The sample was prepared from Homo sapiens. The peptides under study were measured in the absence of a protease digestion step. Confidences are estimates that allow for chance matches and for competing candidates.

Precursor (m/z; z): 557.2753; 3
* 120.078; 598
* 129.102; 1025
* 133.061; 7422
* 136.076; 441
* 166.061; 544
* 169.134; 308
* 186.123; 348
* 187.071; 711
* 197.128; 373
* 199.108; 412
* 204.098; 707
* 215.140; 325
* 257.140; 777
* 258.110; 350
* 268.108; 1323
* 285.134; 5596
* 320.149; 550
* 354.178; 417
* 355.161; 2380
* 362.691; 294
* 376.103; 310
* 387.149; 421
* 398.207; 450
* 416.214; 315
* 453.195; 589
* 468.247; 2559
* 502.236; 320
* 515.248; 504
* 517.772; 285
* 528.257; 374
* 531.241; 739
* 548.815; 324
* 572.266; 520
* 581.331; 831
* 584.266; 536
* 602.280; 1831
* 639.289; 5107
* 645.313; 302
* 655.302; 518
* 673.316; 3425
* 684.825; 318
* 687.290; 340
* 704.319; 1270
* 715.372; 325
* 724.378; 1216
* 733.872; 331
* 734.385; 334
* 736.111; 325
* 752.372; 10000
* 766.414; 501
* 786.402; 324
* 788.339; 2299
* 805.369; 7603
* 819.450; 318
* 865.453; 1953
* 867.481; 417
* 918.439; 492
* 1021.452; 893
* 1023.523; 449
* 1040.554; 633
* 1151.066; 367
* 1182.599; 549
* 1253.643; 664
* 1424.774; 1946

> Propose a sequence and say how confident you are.
- FHPEQLITGKEDAAN, secure

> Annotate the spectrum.
133.061 → y(1)+
204.098 → y(2)+
704.319 → y(7)+
805.369 → y(8)+
285.134 → b(2)+
639.289 → b(5)+
320.149 → b(5)++
752.372 → b(6)+
865.453 → b(7)+
1023.523 → b(9)+
733.872 → b(13)++
187.071 → y(2)-NH3+
258.110 → y(3)-NH3+
687.290 → y(7)-NH3+
788.339 → y(8)-NH3+
257.140 → a(2)+
724.378 → a(6)+
186.123 → internal GK
197.128 → internal IT-H2O
215.140 → internal IT
355.161 → internal PEQ
387.149 → internal EDAA
416.214 → internal TGKE
468.247 → internal PEQL
581.331 → internal PEQLI
120.078 → Imm-F

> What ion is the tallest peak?
The ion observed at m/z 752.372 is b(6)+. It represents the first 6 residues (FHPEQL), charge 1+.

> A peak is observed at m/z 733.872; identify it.
m/z 733.872 represents b(13)++, namely the first 13 residues (FHPEQLITGKEDA), charge 2+.

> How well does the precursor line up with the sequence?
A theoretical m/z of 557.2775 puts the error at -4.0 ppm.